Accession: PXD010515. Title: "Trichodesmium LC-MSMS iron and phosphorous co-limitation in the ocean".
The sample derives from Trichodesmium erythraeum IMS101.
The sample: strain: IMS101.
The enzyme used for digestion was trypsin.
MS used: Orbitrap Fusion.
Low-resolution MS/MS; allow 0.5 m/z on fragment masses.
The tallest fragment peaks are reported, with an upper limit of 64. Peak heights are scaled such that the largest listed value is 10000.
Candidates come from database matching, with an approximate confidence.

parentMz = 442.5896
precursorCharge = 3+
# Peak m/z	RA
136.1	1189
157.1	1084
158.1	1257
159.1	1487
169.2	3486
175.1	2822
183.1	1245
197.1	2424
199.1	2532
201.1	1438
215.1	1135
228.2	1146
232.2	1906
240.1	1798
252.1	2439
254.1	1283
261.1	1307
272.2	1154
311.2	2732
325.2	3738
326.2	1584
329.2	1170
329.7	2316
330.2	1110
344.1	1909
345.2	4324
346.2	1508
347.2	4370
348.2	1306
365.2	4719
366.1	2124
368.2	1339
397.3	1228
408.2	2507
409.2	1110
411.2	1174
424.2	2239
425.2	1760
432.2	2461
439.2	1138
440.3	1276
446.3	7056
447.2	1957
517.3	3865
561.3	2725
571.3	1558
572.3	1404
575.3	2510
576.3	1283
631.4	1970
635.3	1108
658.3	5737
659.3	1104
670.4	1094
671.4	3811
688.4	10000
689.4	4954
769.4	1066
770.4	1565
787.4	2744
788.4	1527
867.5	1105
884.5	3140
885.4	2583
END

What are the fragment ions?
{"157.1": "y1-H2O", "158.1": "y1-NH3", "175.1": "y1", "215.1": "y2-NH3", "228.2": "a3", "232.2": "y2", "325.2": "b4-H2O", "345.2": "y3", "424.2": "b5-H2O", "446.3": "y4", "447.2": "y4 13C", "517.3": "y5", "631.4": "y6", "688.4": "y7", "689.4": "y7 13C", "787.4": "y8", "788.4": "y8 13C", "867.5": "y9-NH3", "884.5": "y9"}

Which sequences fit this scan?
1. AAISVPVGNATLGR 99%

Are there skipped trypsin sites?
There are none.

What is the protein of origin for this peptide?
ATP synthase subunit beta (atpD, Q10Z38), residues 86 to 99.

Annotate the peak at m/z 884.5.
The peak at m/z 884.5 is assigned to y9, which represents the last 9 residues (PVGNATLGR), charge 1+.

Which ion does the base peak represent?
m/z: 688.4 | Ion: y7 | Description: the last 7 residues (GNATLGR), charge 1+